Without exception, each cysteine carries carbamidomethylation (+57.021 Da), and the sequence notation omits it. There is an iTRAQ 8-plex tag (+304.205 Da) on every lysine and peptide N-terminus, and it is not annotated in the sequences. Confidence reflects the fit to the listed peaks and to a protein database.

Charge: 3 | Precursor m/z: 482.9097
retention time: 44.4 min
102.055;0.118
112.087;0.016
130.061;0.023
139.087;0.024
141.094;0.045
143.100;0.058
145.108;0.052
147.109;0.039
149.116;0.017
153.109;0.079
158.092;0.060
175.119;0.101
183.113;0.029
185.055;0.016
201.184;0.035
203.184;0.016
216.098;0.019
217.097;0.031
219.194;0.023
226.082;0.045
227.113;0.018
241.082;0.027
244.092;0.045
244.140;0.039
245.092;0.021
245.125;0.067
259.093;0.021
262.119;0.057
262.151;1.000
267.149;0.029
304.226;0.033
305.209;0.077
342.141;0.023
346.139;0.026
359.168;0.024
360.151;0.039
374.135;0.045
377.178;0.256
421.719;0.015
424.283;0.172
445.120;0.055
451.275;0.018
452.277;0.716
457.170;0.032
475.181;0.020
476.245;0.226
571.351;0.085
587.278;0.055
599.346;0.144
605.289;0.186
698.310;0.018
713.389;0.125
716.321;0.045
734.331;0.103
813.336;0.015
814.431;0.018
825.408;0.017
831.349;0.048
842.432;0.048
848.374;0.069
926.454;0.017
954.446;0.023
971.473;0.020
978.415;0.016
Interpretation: FFNEEVDSR (very strong)
Molecular formula: C57[13C]7H95N16[15N]O21
Mass error: -1.4 ppm
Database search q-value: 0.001
Protein: Complex I assembly factor ACAD9, mitochondrial (Acad9, B1WC61)
Residues: 81-89
Order taken from the database: none
Peak annotations: {"y1 +R": 175.119, "y2 +S": 262.151, "y3 +D": 377.178, "y4 +V": 476.245, "y5 +E": 605.289, "y6 +E": 734.331, "y7 +N": 848.374, "b1 +F": 452.277, "b2 +F": 599.346, "b3 +N": 713.389, "b4 +E": 842.432, "b5 +E": 971.473, "y1-NH3": 158.092, "y2-H2O": 244.140, "y2-NH3": 245.125, "y3-H2O": 359.168, "y3-NH3": 360.151, "y5-H2O": 587.278, "y6-H2O": 716.321, "y7-NH3": 831.349, "y8-NH3": 978.415, "b4-NH3": 825.408, "b5-NH3": 954.446, "a1": 424.283, "a2": 571.351, "a4": 814.431, "internal NE-CO": 216.098, "internal NE-H2O": 226.082, "internal EE-H2O": 241.082, "internal NE": 244.092, "internal EE": 259.093, "internal FN": 262.119, "E immonium": 102.055, "R-NH3 immonium": 112.087, "whole tag": 305.209}

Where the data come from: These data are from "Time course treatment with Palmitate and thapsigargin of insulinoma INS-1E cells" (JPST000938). Sampled organism(s): Rattus rattus. Sample conditions: material: INS-1E insulinoma cells; strain: INS-1E. Cleaved with trypsin. Fragmentation: HCD; instrument: LTQ Orbitrap Velos.